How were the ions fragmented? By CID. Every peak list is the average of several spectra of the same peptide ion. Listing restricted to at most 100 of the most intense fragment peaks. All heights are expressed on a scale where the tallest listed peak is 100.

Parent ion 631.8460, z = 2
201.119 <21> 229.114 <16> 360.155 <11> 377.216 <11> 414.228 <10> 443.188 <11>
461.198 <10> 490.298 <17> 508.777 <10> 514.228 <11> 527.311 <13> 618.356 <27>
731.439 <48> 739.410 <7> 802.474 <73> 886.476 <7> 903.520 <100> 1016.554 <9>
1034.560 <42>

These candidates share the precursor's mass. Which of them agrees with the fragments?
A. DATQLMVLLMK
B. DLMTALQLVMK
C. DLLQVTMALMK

B - DLMTALQLVMK. Count the b and y ions that match: 0 for A, 10 for B and 2 for C.

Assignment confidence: 0.99
Annotated peaks: 201.119 is a2, 229.114 is b2, 360.155 is b3, 377.216 is y3, 414.228 is int. TALQ, 443.188 is b4-H2O, 461.198 is b4, 490.298 is y4, 508.777 is y9-H2O 2+, 514.228 is b5-H2O, 618.356 is y5, 731.439 is y6, 802.474 is y7, 903.520 is y8, 1016.554 is y9-H2O, 1034.560 is y9